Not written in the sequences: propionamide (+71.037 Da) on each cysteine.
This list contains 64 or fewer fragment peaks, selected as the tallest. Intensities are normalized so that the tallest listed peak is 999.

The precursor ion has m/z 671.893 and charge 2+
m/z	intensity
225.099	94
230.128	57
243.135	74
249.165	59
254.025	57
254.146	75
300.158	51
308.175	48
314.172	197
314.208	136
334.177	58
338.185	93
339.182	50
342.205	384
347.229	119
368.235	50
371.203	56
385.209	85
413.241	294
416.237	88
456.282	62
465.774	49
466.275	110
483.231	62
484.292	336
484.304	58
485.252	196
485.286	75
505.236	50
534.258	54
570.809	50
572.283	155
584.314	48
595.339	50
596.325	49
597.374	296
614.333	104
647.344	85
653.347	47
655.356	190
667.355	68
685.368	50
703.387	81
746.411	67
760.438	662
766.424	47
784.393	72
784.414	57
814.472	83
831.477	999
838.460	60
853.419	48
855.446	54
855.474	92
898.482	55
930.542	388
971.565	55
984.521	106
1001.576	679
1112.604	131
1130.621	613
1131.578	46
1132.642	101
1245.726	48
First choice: VLEAVAYLHSLK (prob. 99%)
Modified residues: none | Molecular formula: C63H103N15O17 | Calculated monoisotopic mass: 1341.7656 Da | Bonds covered: 8 of 11 | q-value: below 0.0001 | From protein: CaM kinase-like vesicle-associated protein (CAMKV, Q8NCB2) | Species: Homo sapiens
Interpreted peaks: int. HS = 225.10 | int. LE = 243.14 | int. EAV = 300.16 | int. LEA = 314.17 | a3 = 314.21 | int. VAY = 334.18 | int. LHS = 338.19 | b3 = 342.21 | y3 = 347.23 | b4 = 413.24 | y7^2 = 416.24 | y8^2 = 465.77 | y4-18 = 466.28 | y4 = 484.29 | int. AYLH = 485.25 | y5 = 597.37 | b7 = 746.41 | y6 = 760.44 | y7 = 831.48 | y8 = 930.54 | y9 = 1001.58 | y10-18 = 1112.60 | y10 = 1130.62

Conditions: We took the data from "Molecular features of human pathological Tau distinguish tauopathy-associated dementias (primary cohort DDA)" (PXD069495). Origin (species): Homo sapiens. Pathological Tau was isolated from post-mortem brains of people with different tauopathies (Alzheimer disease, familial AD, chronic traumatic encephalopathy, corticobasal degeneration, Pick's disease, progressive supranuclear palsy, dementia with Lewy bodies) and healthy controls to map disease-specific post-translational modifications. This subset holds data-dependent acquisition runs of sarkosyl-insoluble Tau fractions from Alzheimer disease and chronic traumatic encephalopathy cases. Conditions of this sample: material: cerebral cortex; clinical group: chronic traumatic encephalopathy; extract: sarkosyl-insoluble fraction. The proteins were cleaved with trypsin. Data were collected on timsTOF Pro.